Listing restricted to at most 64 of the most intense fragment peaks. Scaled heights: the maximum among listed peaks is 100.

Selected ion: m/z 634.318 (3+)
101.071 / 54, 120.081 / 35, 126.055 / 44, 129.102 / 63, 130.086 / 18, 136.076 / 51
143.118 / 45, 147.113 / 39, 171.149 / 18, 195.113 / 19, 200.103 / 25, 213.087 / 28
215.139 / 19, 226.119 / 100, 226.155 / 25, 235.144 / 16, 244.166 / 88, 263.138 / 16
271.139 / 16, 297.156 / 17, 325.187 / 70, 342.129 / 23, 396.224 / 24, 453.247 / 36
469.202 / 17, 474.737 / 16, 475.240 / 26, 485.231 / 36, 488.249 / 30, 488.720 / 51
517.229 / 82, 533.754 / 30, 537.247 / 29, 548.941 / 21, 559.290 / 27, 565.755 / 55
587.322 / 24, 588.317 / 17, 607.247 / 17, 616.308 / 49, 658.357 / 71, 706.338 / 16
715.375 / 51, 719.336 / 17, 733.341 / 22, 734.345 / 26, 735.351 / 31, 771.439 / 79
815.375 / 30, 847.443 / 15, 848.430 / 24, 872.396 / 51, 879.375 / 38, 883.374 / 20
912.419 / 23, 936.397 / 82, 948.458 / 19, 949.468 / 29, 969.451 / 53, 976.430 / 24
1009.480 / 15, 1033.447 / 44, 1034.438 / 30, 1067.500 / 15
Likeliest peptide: APQVYVLPPPE[Carbamidomethyl]EEM[Oxidation]TK
Conf.: 25%
Competing matches: APQVYVLPPPEE[Carbamidomethyl]EM[Oxidation]TK [25%]; APQVYVLPPPEEE[Carbamidomethyl]M[Oxidation]TK [25%]
Same sequence; the site is what is uncertain.
Precursor neutral mass: 1899.932 Da
Annotation for the leading candidate:
101.071 / 54 = immonium Q, 120.081 / 35 = n/a, 126.055 / 44 = n/a, 129.102 / 63 = y1-H2O, 130.086 / 18 = y1-NH3, 136.076 / 51 = immonium Y
143.118 / 45 = n/a, 147.113 / 39 = y1, 171.149 / 18 = n/a, 195.113 / 19 = n/a, 200.103 / 25 = n/a, 213.087 / 28 = n/a
215.139 / 19 = n/a, 226.119 / 100 = n/a, 226.155 / 25 = n/a, 235.144 / 16 = n/a, 244.166 / 88 = n/a, 263.138 / 16 = n/a
271.139 / 16 = n/a, 297.156 / 17 = b3, 325.187 / 70 = int PQV, 342.129 / 23 = n/a, 396.224 / 24 = b4, 453.247 / 36 = n/a
469.202 / 17 = n/a, 474.737 / 16 = n/a, 475.240 / 26 = n/a, 485.231 / 36 = y8-CH4SO^2, 488.249 / 30 = int PQVY, 488.720 / 51 = n/a
517.229 / 82 = y8^2, 533.754 / 30 = y9-CH4SO^2, 537.247 / 29 = n/a, 548.941 / 21 = n/a, 559.290 / 27 = b5, 565.755 / 55 = y9^2
587.322 / 24 = int PQVYV, 588.317 / 17 = n/a, 607.247 / 17 = n/a, 616.308 / 49 = n/a, 658.357 / 71 = b6, 706.338 / 16 = n/a
715.375 / 51 = n/a, 719.336 / 17 = n/a, 733.341 / 22 = n/a, 734.345 / 26 = n/a, 735.351 / 31 = n/a, 771.439 / 79 = b7
815.375 / 30 = n/a, 847.443 / 15 = n/a, 848.430 / 24 = n/a, 872.396 / 51 = y7-CH4SO, 879.375 / 38 = n/a, 883.374 / 20 = n/a
912.419 / 23 = n/a, 936.397 / 82 = y7, 948.458 / 19 = n/a, 949.468 / 29 = n/a, 969.451 / 53 = y8-CH4SO, 976.430 / 24 = n/a
1009.480 / 15 = n/a, 1033.447 / 44 = y8, 1034.438 / 30 = n/a, 1067.500 / 15 = n/a

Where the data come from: Digestion of the proteins employed trypsin. Instrument: Q Exactive HF (fragmentation by HCD).